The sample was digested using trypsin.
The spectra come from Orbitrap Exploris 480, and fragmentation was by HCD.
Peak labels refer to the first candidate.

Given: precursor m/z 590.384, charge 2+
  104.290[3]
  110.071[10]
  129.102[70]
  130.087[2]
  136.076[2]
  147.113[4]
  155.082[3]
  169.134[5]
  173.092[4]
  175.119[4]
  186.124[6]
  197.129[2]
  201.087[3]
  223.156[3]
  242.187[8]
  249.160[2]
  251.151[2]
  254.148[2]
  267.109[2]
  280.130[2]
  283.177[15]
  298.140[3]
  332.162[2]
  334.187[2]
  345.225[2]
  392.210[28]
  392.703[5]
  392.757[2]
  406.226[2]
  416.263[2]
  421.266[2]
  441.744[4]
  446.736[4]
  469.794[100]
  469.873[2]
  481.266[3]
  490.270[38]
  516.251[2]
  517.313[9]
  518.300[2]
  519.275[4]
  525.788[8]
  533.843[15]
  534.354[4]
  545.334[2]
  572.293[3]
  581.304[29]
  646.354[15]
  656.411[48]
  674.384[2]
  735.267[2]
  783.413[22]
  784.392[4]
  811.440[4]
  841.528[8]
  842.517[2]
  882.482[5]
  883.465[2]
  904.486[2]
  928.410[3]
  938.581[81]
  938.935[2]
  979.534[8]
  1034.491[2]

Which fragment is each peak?
175.119 is y1, 345.225 is y3, 656.411 is y6, 392.757 is y7(2+), 841.528 is y8, 421.266 is y8(2+), 938.581 is y9, 469.794 is y9(2+), 533.843 is y10(2+), 242.187 is b2, 155.082 is internal PG, 186.124 is internal GK, 283.177 is internal KPG

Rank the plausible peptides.
#1 IKPGKPTIIGR (0.99)